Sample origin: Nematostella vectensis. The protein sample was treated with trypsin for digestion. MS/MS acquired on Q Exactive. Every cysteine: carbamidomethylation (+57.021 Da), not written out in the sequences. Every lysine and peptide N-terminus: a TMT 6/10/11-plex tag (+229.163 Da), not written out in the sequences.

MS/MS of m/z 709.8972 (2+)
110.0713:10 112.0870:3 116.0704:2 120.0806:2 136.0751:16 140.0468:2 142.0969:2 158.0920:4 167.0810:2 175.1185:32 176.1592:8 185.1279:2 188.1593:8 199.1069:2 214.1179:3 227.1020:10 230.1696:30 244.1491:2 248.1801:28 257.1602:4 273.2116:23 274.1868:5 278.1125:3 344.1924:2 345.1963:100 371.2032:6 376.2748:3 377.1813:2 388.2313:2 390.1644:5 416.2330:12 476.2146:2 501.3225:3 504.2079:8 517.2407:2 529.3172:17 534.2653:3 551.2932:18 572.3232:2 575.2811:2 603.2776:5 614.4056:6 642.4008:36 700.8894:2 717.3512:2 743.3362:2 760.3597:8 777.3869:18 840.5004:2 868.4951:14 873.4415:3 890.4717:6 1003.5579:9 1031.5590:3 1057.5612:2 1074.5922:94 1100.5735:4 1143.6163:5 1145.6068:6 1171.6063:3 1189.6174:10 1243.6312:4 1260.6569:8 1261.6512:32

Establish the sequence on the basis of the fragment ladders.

The precursor ion (m/z 709.8972, charge 2+) has a neutral mass of 1417.780 Da.

y series, read from the C-terminus, beginning at water plus a proton (19.018):
y1 175.1185: +156.1007 = R
y2 274.1868: +99.0683 = V
y3 388.2313: +114.0445 = N
y4 551.2932: +163.0619 = Y
y6 777.3869: +226.0937 = possibly E + P
y7 890.4717: +113.0848 = L/I
y8 1003.5579: +113.0862 = L/I
y9 1074.5922: +71.0343 = A
The last y ion falls 344.19 short of MH+, which corresponds to a gap consistent with D, after taking off the terminal +229.16

b series, N-terminal end first, starting from the mass of a proton (1.007):
b1 345.1963: +344.1890 = a gap consistent with D, after taking off the terminal +229.16
b2 416.2330: +71.0367 = A
b3 529.3172: +113.0842 = L/I
b4 642.4008: +113.0836 = L/I
b6 868.4951: +226.0943 = possibly E + P
b7 1031.5590: +163.0639 = Y
b8 1145.6068: +114.0478 = N
From: last b ion; to: whole peptide (MH+ - H2O); difference: 255.17 = possibly R + V

That gives [344.1890]ALL[226.0943]YNVR; these steps do not settle the rest. L is written for L/I.

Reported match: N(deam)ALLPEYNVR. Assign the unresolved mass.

344.1890: (tmt)-N(deam), 344.190 by calculation
226.0943: PE, 226.095 by calculation
The peptide's calculated mass is 1417.777 Da.

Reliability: 99%
Peak annotations:
112.0870 → immonium R-NH3
136.0751 → immonium Y
158.0920 → y1-NH3
175.1185 → y1
185.1279 → internal-AL
199.1069 → internal-PE-CO
214.1179 → internal-NV
227.1020 → internal-PE
230.1696 → cleaved tag
257.1602 → y2-NH3
274.1868 → y2
278.1125 → internal-YN
345.1963 → b1
371.2032 → y3-NH3
377.1813 → internal-YNV
388.2313 → y3
390.1644 → internal-PEY
416.2330 → b2
501.3225 → a3
504.2079 → internal-PEYN
529.3172 → b3
534.2653 → y4-NH3
551.2932 → y4
603.2776 → internal-PEYNV
614.4056 → a4
642.4008 → b4
700.8894 → p-H2O^2+
760.3597 → y6-NH3
777.3869 → y6
840.5004 → a6
868.4951 → b6
873.4415 → y7-NH3
890.4717 → y7
1003.5579 → y8
1031.5590 → b7
1057.5612 → y9-NH3
1074.5922 → y9
1145.6068 → b8